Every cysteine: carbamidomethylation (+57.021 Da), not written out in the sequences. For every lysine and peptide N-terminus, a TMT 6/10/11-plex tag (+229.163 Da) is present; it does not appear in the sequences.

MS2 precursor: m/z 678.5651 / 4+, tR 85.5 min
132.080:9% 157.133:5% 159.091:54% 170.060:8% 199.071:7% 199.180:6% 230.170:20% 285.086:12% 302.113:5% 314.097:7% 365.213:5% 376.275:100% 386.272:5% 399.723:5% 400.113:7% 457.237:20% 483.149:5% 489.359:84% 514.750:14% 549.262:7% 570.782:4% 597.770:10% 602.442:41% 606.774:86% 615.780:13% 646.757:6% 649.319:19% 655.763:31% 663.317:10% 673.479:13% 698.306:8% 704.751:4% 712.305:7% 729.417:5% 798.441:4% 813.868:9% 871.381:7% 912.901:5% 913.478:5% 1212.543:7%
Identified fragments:
| m/z | ion |
|---|---|
| 159.09 | W immonium |
| 230.17 | whole tag |
| 302.11 | int WD |
| 365.21 | b5^2 |
| 376.28 | y1 |
| 386.27 | b1 |
| 399.72 | b6-98^2 |
| 457.24 | b7-98^2 |
| 489.36 | y2 |
| 514.75 | b8-98^2 |
| 602.44 | y3 |
| 655.76 | b10-98^2 |
| 673.48 | y4 |
| 704.75 | b10^2 |
| 712.31 | b11-98^2 |
| 729.42 | b5 |
| 798.44 | b6-98 |
Candidate: RGTGQS(ph)DDS(ph)DIWDDTALIK [98%]
Mods: phosphorylation on S6 and phosphorylation on S9
Calculated monoisotopic mass: 2710.2294 Da
Explained intensity: 62%
Bond coverage: 7 of 18
From protein: Survival motor neuron protein (SMN1, Q16637)
Position in protein: 23-41

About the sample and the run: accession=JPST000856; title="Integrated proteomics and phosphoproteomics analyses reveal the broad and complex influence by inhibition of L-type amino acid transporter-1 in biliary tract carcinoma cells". The sample comes from Homo sapiens. The protein sample was treated with trypsin for digestion. The instrument was Q Exactive.